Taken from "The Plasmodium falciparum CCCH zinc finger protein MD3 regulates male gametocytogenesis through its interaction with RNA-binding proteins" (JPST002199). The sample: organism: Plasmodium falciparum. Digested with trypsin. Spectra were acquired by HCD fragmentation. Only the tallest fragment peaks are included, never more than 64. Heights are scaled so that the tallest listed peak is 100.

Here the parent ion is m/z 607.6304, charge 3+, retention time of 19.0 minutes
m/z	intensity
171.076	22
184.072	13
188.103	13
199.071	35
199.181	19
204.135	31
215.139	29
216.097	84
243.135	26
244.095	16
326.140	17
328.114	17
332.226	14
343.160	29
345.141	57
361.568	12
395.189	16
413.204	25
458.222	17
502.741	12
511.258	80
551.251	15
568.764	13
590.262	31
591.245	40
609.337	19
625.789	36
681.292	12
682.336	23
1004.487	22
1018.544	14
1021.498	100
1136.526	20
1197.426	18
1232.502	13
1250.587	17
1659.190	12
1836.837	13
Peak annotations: y2 +GK 204.135, y3 +K 332.226, y5 +YN 609.337, y9 1021.498, y9(2+) 511.258, y10 +D 1136.526, y10(2+) 568.764, y11 +N 1250.587, y11(2+) 625.789, y12(2+) +I 682.336, b2 +TN 216.097, b3 +E 345.141, b4 +I 458.222, y9-17 1004.487, y9-17(2+) 502.741, b2-17 199.071, b3-17 328.114, a2 188.103, int EI-28 215.139, int EI 243.135, int IND 343.160
Putative peptide: TNEIINDPNNSYNKGK [99%]
PTMs: none
Formula: C76H121N23O29
Backbone bonds with an ion: 9 of 15
Measured neutral mass: 1819.869 Da
Order not fixed by the main ion series: T1-N2, P8-S11, Y12-N13, G15-K16